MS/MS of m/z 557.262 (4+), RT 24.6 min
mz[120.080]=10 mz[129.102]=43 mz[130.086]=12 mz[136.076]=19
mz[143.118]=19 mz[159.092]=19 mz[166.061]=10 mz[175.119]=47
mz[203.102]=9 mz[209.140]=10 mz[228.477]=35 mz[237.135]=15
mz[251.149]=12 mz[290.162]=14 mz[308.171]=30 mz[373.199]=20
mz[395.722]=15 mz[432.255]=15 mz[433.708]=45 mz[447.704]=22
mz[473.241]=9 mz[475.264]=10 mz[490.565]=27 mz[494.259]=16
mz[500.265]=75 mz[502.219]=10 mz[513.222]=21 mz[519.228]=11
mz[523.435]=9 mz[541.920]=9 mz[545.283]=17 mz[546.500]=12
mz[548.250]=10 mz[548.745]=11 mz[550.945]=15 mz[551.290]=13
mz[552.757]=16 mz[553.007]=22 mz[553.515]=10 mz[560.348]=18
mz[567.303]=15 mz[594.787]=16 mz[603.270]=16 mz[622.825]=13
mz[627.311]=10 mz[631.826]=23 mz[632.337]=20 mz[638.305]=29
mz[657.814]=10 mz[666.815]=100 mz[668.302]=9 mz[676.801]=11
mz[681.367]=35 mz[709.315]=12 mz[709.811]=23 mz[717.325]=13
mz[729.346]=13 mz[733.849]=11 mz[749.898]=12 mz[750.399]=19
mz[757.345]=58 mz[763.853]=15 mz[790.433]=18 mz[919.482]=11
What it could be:
* TERDTPGHGSGWAETPRTDR 0.99
Intensity explained: 38%
Bonds covered: 11 of 19
Measured neutral mass: 2225.019 Da
Interpreted peaks: 159.092: W immonium; 175.119: y1; 203.102: a2; 373.199: y6^2; 447.704: b8^2; 473.241: y8^2; 490.565: y13^3; 502.219: b4; 541.920: y15^3; 552.757: precursor-18^4; 553.007: precursor-17^4; 594.787: y10^2; 603.270: b5; 627.311: y5-17; 638.305: y11^2; 657.814: y12-18^2; 666.815: y12^2; 676.801: b13^2; 729.346: a7; 757.345: b7; 763.853: y14^2
Probably mixed in: GIHVETLETEKKER, charge 3, m/z 556.97; its peaks: 308.171: b3; 432.255: y3; 560.348: y4; 790.433: y6; 919.482: y7

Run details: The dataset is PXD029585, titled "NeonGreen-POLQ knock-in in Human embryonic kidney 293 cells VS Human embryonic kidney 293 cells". Taxon: Homo sapiens. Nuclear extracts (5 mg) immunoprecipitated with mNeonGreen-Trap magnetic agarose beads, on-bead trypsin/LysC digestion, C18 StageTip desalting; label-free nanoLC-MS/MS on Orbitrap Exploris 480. Conditions of this sample: strain: HEK-293T; material: nuclear extract; extract: mNeonGreen-Trap immunoprecipitation. Digestion of the proteins employed trypsin. Acquired on Orbitrap Exploris 480 with HCD.